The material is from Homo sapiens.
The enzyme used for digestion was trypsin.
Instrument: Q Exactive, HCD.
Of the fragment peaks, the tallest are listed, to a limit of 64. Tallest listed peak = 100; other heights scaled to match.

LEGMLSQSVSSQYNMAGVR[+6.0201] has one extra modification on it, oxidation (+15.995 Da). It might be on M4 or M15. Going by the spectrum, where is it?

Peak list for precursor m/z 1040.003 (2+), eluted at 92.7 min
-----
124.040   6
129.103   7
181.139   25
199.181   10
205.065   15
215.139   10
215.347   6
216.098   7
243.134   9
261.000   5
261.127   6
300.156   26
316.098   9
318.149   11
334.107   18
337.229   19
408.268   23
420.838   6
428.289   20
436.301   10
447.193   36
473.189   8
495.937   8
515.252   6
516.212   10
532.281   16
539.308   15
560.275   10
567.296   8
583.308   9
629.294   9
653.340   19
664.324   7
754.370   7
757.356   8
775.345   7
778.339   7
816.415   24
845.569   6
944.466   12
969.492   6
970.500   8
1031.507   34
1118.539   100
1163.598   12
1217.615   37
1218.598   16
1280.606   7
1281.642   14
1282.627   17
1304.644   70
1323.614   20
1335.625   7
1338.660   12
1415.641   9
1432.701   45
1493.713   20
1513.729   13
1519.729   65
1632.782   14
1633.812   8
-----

The modified site is M4, giving LEGM[+15.9949]LSQSVSSQYNMAGVR[+6.0201]. M4 fits y10+ at 1118.539, y12+ at 1304.644 and y14+ at 1519.729; the alternative, M15, fails to.

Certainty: 99%
Matched peaks: 181.139 y1+, 205.065 int(GM[+15.9949]), 215.139 a2+, 216.098 int(SQ), 243.134 b2+, 261.127 int(M[+15.9949]L), 300.156 b3+, 316.098 int(EGM[+15.9949]-H2O), 318.149 int(GM[+15.9949]L), 334.107 int(EGM[+15.9949]), 337.229 y3+, 408.268 y4+, 447.193 b4+, 532.281 a5+, 539.308 y5+, 560.275 b5+, 583.308 b6-CH4SO+, 629.294 b6-H2O+, 757.356 b7-H2O+, 816.415 y7+, 944.466 y8+, 1031.507 y9+, 1118.539 y10+, 1217.615 y11+, 1304.644 y12+, 1432.701 y13+, 1519.729 y14+